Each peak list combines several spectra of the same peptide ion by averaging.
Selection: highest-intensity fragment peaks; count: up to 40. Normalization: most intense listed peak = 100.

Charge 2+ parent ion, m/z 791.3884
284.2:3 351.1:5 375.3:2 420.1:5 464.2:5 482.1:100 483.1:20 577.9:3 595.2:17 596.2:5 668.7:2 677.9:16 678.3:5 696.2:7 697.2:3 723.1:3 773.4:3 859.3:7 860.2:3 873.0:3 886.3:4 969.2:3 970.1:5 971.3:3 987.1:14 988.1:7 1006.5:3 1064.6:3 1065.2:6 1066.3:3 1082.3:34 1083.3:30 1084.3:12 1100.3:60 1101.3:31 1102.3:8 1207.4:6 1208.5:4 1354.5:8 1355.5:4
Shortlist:
1. NIFGYQYTIPTHQ, probability 99%
Mods: none
Elemental formula: C74H104N18O21
Bonds covered: 5 of 12
Order not shown by the fragments: N1-I2, G4-Q6, T8-I9, P10-Q13
Fragment assignments:
* 482.1 = y4
* 696.2 = y6
* 859.3 = y7
* 1207.4 = y10
* 1354.5 = y11
* 677.9 = y11++
* 723.1 = b6
* 886.3 = b7
* 1100.3 = b9
* 464.2 = y4-H2O
* 678.3 = y6-H2O
* 668.7 = y11-H2O++
* 1082.3 = b9-H2O
* 595.2 = y5 or b5
* 483.1 = y4 isotope
* 697.2 = y6 isotope
* 860.2 = y7 isotope
* 1101.3 = b9 isotope
* 1208.5 = y10 isotope
* 1355.5 = y11 isotope

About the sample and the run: The sample was sourced from Escherichia coli. Which fragmentation method? CID. Fragment m/z values are accurate only to about 0.5.